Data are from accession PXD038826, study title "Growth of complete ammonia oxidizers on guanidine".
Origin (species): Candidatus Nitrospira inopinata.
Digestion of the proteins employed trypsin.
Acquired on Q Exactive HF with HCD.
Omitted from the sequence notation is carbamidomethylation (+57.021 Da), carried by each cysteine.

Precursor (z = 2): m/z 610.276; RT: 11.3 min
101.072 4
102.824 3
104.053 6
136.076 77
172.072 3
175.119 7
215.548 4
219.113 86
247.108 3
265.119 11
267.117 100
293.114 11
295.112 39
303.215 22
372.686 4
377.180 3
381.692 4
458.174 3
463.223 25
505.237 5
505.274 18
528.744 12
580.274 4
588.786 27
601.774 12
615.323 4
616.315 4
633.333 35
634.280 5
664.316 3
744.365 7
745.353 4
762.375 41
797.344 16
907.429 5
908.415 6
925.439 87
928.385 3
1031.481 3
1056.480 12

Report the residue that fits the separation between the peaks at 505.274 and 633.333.
Gap: 128.059 | Match: glutamine (Q) | Residue mass: 128.059

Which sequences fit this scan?
YMYEQSDRK (firm, 99%)

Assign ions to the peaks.
101.072  imm. Q
104.053  imm. M
136.076  imm. Y
265.119  internal-YE-CO
267.117  a2
293.114  internal-YE
295.112  b2
303.215  y2
372.686  y6-H2O++
381.692  y6++
458.174  b3
463.223  y7++
505.274  y4
528.744  y8++
615.323  y5-H2O
633.333  y5
744.365  y6-H2O
745.353  y6-NH3
762.375  y6
907.429  y7-H2O
908.415  y7-NH3
925.439  y7
1056.480  y8

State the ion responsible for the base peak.
The signal at m/z 267.117 is annotated a2: the first 2 residues (YM), charge 1+, minus CO.

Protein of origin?
Putative Iron(III) dicitrate transport protein FecA (NITINOP_1884, A0A0S4KUJ1), residues 422 to 430.

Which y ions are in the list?
y2, y4, y5, y6, y7 and y8.

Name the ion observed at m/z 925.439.
Ion y7 is the peak at m/z 925.439: the last 7 residues (YEQSDRK), charge 1+.